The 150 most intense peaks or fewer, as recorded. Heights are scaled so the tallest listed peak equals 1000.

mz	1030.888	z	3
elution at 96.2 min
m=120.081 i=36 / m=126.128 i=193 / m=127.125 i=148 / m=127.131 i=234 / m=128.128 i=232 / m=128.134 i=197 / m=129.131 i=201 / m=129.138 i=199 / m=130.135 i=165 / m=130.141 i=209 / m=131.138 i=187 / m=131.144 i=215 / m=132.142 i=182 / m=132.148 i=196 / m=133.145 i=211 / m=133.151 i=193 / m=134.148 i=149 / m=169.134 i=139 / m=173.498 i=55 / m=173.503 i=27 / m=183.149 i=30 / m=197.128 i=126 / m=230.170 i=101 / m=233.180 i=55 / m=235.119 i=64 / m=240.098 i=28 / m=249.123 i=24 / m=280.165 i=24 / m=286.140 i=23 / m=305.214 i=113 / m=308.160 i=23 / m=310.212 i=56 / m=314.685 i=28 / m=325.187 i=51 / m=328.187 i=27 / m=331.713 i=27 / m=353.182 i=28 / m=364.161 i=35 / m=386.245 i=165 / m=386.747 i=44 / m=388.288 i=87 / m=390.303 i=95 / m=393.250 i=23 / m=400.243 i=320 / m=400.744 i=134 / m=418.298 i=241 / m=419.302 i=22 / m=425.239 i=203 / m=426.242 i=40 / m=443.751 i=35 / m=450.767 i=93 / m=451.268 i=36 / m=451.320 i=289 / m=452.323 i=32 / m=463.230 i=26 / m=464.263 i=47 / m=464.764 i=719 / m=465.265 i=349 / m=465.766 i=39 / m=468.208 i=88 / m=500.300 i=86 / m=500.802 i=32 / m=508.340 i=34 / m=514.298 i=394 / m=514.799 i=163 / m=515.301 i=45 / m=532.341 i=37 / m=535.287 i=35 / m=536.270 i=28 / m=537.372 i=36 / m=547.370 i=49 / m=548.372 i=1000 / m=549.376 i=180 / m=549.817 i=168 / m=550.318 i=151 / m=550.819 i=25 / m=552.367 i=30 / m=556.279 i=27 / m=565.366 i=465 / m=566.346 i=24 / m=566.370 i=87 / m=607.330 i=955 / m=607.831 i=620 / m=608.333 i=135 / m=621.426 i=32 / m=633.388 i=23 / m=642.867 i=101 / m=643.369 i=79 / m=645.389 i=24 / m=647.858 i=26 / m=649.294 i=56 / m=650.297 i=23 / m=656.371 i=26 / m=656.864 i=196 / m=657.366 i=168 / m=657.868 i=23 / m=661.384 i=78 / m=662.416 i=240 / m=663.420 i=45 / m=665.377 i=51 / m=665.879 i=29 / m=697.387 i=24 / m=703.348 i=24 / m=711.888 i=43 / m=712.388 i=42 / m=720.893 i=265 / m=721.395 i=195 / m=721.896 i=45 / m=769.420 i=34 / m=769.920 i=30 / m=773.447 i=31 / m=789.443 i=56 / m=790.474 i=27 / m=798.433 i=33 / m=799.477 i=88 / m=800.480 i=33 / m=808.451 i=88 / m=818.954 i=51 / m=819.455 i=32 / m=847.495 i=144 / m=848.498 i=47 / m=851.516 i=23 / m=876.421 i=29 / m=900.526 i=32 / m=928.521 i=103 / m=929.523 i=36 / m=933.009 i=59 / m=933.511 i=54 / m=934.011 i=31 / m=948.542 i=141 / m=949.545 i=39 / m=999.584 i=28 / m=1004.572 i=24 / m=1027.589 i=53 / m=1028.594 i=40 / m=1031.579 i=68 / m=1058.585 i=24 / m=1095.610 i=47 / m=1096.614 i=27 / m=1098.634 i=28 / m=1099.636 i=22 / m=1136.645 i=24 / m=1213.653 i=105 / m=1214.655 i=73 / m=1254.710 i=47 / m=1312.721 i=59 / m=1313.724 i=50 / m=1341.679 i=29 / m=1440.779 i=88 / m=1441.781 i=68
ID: (+304.21)-LFPHEVADVQPVLDMFTGQNPK(+304.21)
Est. probability: 0.99
Mods: a TMTpro tag on the N-terminus and a TMTpro tag on K22 | Calculated monoisotopic mass: 3089.6505 Da | Intensity explained: 86% | Bond coverage: 21 of 21 | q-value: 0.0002 | Observed mass: 3089.642 Da | Residues the ladder does not order: none
Interpreted peaks:
y1 +K(+304.21): 451.32
y2 +P: 548.37
y3++ +N: 331.71
y4 +Q: 790.47
y5 +G: 847.50
y6 +T: 948.54
y7 +F: 1095.61
y9 +DM: 1341.68
b1 +(+304.21)-L: 418.30
b2 +F: 565.37
b3 +P: 662.42
b4 +H: 799.48
b4++: 400.24
b5 +E: 928.52
b5++: 464.76
b6 +V: 1027.59
b6++: 514.30
b7 +A: 1098.63
b7++: 549.82
b8 +D: 1213.65
b8++: 607.33
b9 +V: 1312.72
b9++: 656.86
b10 +Q: 1440.78
b10++: 720.89
b11++ +P: 769.42
b12++ +V: 818.95
b14++ +LD: 933.01
y3-NH3: 645.39
y4-NH3: 773.45
b9-H2O++: 647.86
b10-H2O++: 711.89
a1: 390.30
a2: 537.37
a5: 900.53
int PV-CO: 169.13
int PV: 197.13
int PH: 235.12
int FT: 249.12
int VAD: 286.14
int PVL: 310.21
int VQP: 325.19
int VLD: 328.19
int PHE: 364.16
int PVLD: 425.24
int PHEV: 463.23
int PVLDM: 556.28
int PHEVAD: 649.29
int PVLDMF: 703.35
Imm-F: 120.08
cleaved tag: 305.21
reporter ion: 126.13
reporter ion: 127.13
reporter ion: 127.13
reporter ion: 128.13
reporter ion: 128.13
reporter ion: 129.13
reporter ion: 129.14
reporter ion: 130.14
reporter ion: 130.14
reporter ion: 131.14
reporter ion: 131.14
reporter ion: 132.14
reporter ion: 132.15
reporter ion: 133.15
reporter ion: 133.15
reporter ion: 134.15
b4++ M+1: 400.74
b1 M+1: 419.30
int PVLD M+1: 426.24
y1 M+1: 452.32
b5++ M+1: 465.27
b5++ M+2: 465.77
b6++ M+1: 514.80
b6++ M+2: 515.30
y2 M+1: 549.38
b7++ M+1: 550.32
b7++ M+2: 550.82
b2 M+1: 566.37
b8++ M+1: 607.83
b8++ M+2: 608.33
int PHEVAD M+1: 650.30
b9++ M+1: 657.37
b9++ M+2: 657.87
b3 M+1: 663.42
b10-H2O++ M+1: 712.39
b10++ M+1: 721.40
b10++ M+2: 721.90
b11++ M+1: 769.92
b4 M+1: 800.48
b12++ M+1: 819.46
y5 M+1: 848.50
b5 M+1: 929.52
b14++ M+1: 933.51
b14++ M+2: 934.01
y6 M+1: 949.55
b6 M+1: 1028.59
y7 M+1: 1096.61
b7 M+1: 1099.64
b8 M+1: 1214.66
b9 M+1: 1313.72
b10 M+1: 1441.78

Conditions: The sample derives from Rattus norvegicus. Sample details: material: whole brain. Peptides were generated by digestion with trypsin. Data were collected with HCD fragmentation on Orbitrap Fusion.